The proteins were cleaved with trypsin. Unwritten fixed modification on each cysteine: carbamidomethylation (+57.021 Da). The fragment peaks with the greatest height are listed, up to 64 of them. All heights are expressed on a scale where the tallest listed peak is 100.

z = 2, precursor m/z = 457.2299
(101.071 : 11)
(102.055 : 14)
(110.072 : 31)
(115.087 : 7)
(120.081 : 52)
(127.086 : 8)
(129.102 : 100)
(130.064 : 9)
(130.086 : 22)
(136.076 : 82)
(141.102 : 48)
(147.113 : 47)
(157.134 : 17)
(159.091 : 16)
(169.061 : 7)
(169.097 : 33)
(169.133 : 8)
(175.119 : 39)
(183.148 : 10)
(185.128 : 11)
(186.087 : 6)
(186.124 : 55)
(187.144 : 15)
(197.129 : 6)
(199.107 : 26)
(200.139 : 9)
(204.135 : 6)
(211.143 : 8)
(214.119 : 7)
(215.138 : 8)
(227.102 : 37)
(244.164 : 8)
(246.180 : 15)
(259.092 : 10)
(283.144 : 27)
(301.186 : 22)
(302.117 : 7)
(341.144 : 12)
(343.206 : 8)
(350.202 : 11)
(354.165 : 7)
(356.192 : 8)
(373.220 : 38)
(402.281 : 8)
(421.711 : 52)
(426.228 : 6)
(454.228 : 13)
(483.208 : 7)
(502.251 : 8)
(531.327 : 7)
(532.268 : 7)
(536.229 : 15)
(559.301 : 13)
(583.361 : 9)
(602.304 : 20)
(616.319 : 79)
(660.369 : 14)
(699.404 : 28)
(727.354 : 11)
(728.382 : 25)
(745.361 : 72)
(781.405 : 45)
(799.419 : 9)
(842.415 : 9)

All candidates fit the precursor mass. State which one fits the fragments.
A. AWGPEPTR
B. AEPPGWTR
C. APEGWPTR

C fits best. b and y ions matched to peaks: 4 for A, 4 for B and 8 for C.

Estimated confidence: 99%
Peaks accounted for:
- 175.119: y1
- 373.220: y3
- 559.301: y4
- 616.319: y5
- 745.361: y6
- 842.415: y7
- 421.711: y7++
- 169.097: b2
- 356.192: y3-NH3
- 727.354: y6-H2O
- 141.102: a2
- 102.055: imm E
- 159.091: imm W